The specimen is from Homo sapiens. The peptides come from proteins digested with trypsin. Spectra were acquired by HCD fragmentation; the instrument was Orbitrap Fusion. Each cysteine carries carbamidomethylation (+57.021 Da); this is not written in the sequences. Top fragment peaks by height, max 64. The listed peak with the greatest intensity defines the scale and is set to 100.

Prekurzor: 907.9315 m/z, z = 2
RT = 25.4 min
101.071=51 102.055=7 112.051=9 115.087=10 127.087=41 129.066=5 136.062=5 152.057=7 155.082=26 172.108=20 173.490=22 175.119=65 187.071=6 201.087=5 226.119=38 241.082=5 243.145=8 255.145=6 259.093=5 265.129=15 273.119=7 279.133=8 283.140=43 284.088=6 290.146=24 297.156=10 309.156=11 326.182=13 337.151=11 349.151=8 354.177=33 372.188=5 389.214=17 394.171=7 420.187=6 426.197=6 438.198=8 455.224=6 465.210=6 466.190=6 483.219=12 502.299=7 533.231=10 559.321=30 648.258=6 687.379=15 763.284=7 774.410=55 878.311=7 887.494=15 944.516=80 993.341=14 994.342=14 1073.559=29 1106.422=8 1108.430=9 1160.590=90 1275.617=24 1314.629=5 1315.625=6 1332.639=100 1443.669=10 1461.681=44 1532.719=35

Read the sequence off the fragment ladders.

The precursor's neutral mass is 1813.848 Da, given m/z 907.9315 and charge 2+.

y ions: C-terminus first, starting mass water plus a proton (19.018):
y1 175.119: +156.101 = R
y2 290.146: +115.027 = D
y3 389.214: +99.068 = V
y4 502.299: +113.085 = L/I
y5 559.321: +57.022 = G
y6 687.379: +128.058 = Q
y7 774.410: +87.031 = S
y8 887.494: +113.084 = L/I
y9 944.516: +57.022 = G
y10 1073.559: +129.043 = E
y11 1160.590: +87.031 = S
y12 1275.617: +115.027 = D
y13 1332.639: +57.022 = G
y14 1461.681: +129.042 = E
y15 1532.719: +71.038 = A
Difference between MH+ and the last y ion: 282.14 = a gap of unknown composition

b-ion ladder, read starting at the N-terminus, from a single proton (1.007):
b2 155.082: +154.075 = a gap that fits G + P (order open)
b3 283.140: +128.058 = Q
b4 354.177: +71.037 = A
b5 483.219: +129.042 = E

What the steps support is (154.075 Da)QAEGDSEGLSQGLVDR; they leave the rest open. L = Leu or Ile.

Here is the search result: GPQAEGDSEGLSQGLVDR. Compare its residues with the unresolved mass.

The gap of 154.075 is GP, calculated 154.074.
The whole peptide comes to 1813.844 Da, against 1813.848 measured.

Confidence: 99%
Explained peaks: Q immonium 101.071 | E immonium 102.055 | a_2 127.087 | b_2 155.082 | y_1 175.119 | internal-EG 187.071 | internal-AE 201.087 | internal-PQ 226.119 | a_3 255.145 | b_3-H2O 265.129 | y_2-NH3 273.119 | b_3 283.140 | y_2 290.146 | internal-PQA 297.156 | a_4 326.182 | b_4-NH3 337.151 | b_4 354.177 | y_3-NH3 372.188 | y_3 389.214 | internal-PQAE 426.197 | a_5 455.224 | b_5-H2O 465.210 | b_5-NH3 466.190 | b_5 483.219 | y_4 502.299 | y_5 559.321 | y_6 687.379 | y_7 774.410 | y_8 887.494 | y_9 944.516 | y_10 1073.559 | y_11 1160.590 | y_12 1275.617 | y_13-H2O 1314.629 | y_13-H2O M+1 1315.625 | y_13 1332.639 | y_14-H2O 1443.669 | y_14 1461.681 | y_15 1532.719